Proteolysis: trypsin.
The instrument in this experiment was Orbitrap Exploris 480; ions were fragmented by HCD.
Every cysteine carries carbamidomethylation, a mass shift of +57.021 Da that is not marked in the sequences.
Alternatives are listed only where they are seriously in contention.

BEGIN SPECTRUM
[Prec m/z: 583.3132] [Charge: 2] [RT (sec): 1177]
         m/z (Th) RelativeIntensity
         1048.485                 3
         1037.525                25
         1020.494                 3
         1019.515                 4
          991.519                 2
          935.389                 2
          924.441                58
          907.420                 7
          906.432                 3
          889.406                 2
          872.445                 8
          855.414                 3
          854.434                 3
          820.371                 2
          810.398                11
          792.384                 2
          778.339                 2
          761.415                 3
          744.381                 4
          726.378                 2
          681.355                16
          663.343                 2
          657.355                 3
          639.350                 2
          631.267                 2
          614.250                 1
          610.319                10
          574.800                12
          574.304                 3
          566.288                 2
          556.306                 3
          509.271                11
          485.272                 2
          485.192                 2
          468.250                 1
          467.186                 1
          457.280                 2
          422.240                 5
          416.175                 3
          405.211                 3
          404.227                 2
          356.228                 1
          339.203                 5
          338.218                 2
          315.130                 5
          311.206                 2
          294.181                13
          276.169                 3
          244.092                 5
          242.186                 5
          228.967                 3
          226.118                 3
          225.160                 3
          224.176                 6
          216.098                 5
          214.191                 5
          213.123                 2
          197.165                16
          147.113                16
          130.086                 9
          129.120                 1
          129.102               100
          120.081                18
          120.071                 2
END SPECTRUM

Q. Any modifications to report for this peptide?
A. Negative.

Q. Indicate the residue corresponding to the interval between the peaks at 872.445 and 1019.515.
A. Delta = 147.070; match: phenylalanine (F) (residue mass 147.068).

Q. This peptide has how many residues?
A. It contains 10 residues.

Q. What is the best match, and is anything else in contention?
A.
- KINEATSQFK [0.99]

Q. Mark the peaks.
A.
* 147.113 = y(1)
* 294.181 = y(2)
* 422.240 = y(3)
* 509.271 = y(4)
* 610.319 = y(5)
* 681.355 = y(6)
* 810.398 = y(7)
* 924.441 = y(8)
* 1037.525 = y(9)
* 242.186 = b(2)
* 356.228 = b(3)
* 485.272 = b(4)
* 556.306 = b(5)
* 657.355 = b(6)
* 744.381 = b(7)
* 872.445 = b(8)
* 1019.515 = b(9)
* 129.102 = y(1)-H2O
* 130.086 = y(1)-NH3
* 276.169 = y(2)-H2O
* 404.227 = y(3)-H2O
* 405.211 = y(3)-NH3
* 663.343 = y(6)-H2O
* 792.384 = y(7)-H2O
* 906.432 = y(8)-H2O
* 907.420 = y(8)-NH3
* 1020.494 = y(9)-NH3
* 224.176 = b(2)-H2O
* 225.160 = b(2)-NH3
* 338.218 = b(3)-H2O
* 339.203 = b(3)-NH3
* 639.350 = b(6)-H2O
* 726.378 = b(7)-H2O
* 854.434 = b(8)-H2O
* 855.414 = b(8)-NH3
* 214.191 = a(2)
* 457.280 = a(4)
* 991.519 = a(9)
* 574.304 = p-H2O(2+)
* 574.800 = p-NH3(2+)
* 216.098 = int(SQ)
* 244.092 = int(NE)
* 315.130 = int(NEA)
* 416.175 = int(NEAT)
* 120.081 = immonium F

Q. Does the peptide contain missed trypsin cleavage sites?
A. Yes: after K1 (1 in all).

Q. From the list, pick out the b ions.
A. b2, b3, b4, b5, b6, b7, b8 and b9.

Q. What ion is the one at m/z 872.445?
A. For m/z 872.445, the assignment is b(8): the first 8 residues (KINEATSQ), charge 1+.

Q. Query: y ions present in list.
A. y1, y2, y3, y4, y5, y6, y7, y8 and y9.